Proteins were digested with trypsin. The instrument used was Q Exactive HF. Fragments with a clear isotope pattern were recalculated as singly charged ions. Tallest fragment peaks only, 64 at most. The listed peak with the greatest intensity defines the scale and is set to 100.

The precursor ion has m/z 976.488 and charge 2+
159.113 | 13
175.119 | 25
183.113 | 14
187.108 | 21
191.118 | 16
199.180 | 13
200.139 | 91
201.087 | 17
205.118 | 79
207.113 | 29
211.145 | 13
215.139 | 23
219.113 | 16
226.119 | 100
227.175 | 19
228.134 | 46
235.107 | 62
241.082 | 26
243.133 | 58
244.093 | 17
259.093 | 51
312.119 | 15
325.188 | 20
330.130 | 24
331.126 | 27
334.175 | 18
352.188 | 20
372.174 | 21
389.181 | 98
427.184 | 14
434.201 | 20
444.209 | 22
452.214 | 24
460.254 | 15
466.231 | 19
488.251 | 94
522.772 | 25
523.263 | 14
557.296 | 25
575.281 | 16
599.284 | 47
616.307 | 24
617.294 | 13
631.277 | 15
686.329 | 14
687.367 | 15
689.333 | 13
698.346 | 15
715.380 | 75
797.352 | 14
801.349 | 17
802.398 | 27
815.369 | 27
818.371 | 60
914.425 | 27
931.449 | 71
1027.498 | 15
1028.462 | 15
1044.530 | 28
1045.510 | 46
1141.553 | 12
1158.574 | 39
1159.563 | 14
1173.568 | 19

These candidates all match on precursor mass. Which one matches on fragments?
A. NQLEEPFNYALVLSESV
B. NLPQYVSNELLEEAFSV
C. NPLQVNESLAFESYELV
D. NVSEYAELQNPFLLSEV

Choice B, NLPQYVSNELLEEAFSV. How many b and y ions does each candidate match? 1 for A, 9 for B, 1 for C and 0 for D.

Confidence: almost certain
Interpreted peaks: 187.11: y(2)-H2O+; 200.14: a(2)+; 205.12: y(2)+; 228.13: b(2)+; 312.12: internal EEA-H2O; 325.19: b(3)+; 330.13: internal EEA; 331.13: internal SNE; 334.18: y(3)-H2O+; 352.19: y(3)+; 372.17: internal LEE; 389.18: internal PQY; 444.21: internal SNEL; 488.25: internal PQYV; 575.28: internal PQYVS; 599.28: b(5)-NH3+; 616.31: b(5)+; 698.35: b(6)-NH3+; 715.38: b(6)+; 802.40: b(7)+; 1027.50: b(9)-H2O+; 1028.46: b(9)-NH3+; 1045.51: b(9)+; 1141.55: b(10)-NH3+; 1158.57: b(10)+